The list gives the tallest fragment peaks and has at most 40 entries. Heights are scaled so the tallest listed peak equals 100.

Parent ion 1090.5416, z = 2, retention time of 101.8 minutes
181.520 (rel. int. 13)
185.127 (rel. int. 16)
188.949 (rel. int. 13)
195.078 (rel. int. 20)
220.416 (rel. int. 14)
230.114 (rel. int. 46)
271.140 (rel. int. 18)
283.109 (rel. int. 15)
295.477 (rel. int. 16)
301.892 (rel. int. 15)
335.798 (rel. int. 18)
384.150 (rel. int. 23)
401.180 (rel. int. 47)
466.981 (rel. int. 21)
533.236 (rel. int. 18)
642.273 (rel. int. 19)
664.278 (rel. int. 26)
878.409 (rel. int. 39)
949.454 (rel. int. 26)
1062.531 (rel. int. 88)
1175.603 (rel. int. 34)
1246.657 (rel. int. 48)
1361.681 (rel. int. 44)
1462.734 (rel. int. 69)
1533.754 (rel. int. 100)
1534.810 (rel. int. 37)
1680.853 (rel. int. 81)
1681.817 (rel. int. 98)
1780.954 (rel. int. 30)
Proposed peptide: TQGNVFATDAILATLMSC(cam)TR(+10)
Probability: 99%
Lower-ranked matches: -
Modifications: carbamidomethylation on C18 and a heavy SILAC label on R20 | Molecular formula: C85[13C]6H152N22[15N]4O31S2 | Monoisotopic mass: 2179.0641 Da | Share of listed intensity explained: 69% | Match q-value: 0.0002 | Source protein: Eukaryotic translation initiation factor 3 subunit D (EIF3D, O15371) | Location: 241-260 | Measured neutral mass: 2179.069 Da | Residues the ladder does not order: T1-Q2, G3-N4, T14-L15, S17-T19
Labelled peaks:
- y1+, 185.127
- y4+, 533.236
- y5+, 664.278
- y7+, 878.409
- y8+, 949.454
- y9+, 1062.531
- y10+, 1175.603
- y11+, 1246.657
- y12+, 1361.681
- y13+, 1462.734
- y14+, 1533.754
- y15+, 1680.853
- b2+, 230.114
- b4+, 401.180
- b4-NH3+, 384.150
- internal-GNV, 271.140

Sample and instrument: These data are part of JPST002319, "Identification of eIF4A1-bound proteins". Sample species: Homo sapiens. Sample details: strain: HEK293; material: cells; extract: streptavidin pulldown; silac mix: light naive cells vs heavy SBP-tagged eIF4A1-expressing cells. The peptides come from proteins digested with trypsin. MS/MS acquired on Q Exactive.